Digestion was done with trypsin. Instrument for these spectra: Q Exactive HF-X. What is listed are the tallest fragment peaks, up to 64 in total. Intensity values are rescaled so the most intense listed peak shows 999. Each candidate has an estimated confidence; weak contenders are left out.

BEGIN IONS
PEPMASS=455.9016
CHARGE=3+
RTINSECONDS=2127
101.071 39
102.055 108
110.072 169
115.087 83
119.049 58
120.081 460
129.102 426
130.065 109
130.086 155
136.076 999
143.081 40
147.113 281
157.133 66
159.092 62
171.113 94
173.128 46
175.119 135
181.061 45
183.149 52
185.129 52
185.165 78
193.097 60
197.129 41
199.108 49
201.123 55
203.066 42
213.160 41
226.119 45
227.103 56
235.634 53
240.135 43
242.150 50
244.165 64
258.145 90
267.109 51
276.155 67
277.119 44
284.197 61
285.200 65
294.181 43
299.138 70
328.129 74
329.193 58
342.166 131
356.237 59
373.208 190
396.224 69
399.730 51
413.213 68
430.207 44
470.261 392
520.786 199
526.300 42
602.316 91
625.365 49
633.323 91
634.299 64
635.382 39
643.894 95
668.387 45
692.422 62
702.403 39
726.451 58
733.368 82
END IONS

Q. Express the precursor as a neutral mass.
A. 1364.683 Da, where the mass equals 3 times (m/z − 1.00728).

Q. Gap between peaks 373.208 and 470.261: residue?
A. The two peaks differ by 97.053; this matches proline (P), residue mass 97.053.

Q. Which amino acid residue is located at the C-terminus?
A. K, that is, lysine.

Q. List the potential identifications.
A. {"GDKFWVYPPEK": 0.99}

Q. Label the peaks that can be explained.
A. E immonium = 102.055, F immonium = 120.081, y1-H2O = 129.102, y1-NH3 = 130.086, Y immonium = 136.076, y1 = 147.113, W immonium = 159.092, PE-CO internal = 199.108, PE internal = 227.103, y4++ = 235.634, y2-H2O = 258.145, y2 = 276.155, y3 = 373.208, b4-H2O = 430.207, y4 = 470.261, y5 = 633.323, b5 = 634.299, b6 = 733.368

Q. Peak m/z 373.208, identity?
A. Peak at m/z 373.208, assigned y3: the last 3 residues (PEK), charge 1+.

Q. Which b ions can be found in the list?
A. b5 and b6.

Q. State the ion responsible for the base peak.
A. Peak at m/z 136.076, assigned Y immonium: the immonium ion of tyrosine.

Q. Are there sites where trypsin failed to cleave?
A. Uncut after K3; total 1.